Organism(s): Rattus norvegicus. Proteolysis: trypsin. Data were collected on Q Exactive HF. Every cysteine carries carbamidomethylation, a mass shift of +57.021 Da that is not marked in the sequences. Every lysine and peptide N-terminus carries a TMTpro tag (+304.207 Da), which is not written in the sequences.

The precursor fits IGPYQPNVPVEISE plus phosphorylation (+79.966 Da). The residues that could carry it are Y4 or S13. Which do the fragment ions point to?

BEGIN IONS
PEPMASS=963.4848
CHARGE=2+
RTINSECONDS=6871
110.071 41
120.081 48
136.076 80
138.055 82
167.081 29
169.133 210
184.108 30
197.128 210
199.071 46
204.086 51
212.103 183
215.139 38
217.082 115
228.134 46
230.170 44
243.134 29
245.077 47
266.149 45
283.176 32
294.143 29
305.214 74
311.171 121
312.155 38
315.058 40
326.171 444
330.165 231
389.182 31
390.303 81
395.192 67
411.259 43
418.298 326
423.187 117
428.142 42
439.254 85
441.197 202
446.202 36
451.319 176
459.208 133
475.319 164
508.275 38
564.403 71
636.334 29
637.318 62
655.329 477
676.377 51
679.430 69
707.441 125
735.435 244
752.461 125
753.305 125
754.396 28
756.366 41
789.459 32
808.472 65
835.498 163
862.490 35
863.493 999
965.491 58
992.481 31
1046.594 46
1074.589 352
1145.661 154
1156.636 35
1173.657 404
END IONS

The fragment evidence, b5 at 863.493, b7 at 1074.589 and b8 at 1173.657, agrees with S13 but not with Y4. Site = S13; peptide = IGPYQPNVPVEIS[Phospho]E.

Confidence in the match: very strong, 99%
Assignments: 136.076 imm. Y, 169.133 int VP-CO, 184.108 int PN-CO, 197.128 int VP, 212.103 int PN, 215.139 int EI-CO, 217.082 y2-H3PO4, 243.134 int EI, 305.214 cleaved tag, 311.171 int PNV, 315.058 y2, 326.171 int PVE, 330.165 y3-H3PO4, 389.182 int PYQ, 390.303 a1, 418.298 b1, 428.142 y3, 439.254 int PVEI, 446.202 int GPYQ, 459.208 y4-H3PO4, 475.319 b2, 636.334 int PNVPVE, 655.329 y6-H3PO4, 707.441 a4, 735.435 b4, 753.305 y6, 754.396 y7-H3PO4, 835.498 a5, 863.493 b5, 965.491 y9-H3PO4, 1046.594 a7, 1074.589 b7, 1145.661 a8, 1156.636 b8-NH3, 1173.657 b8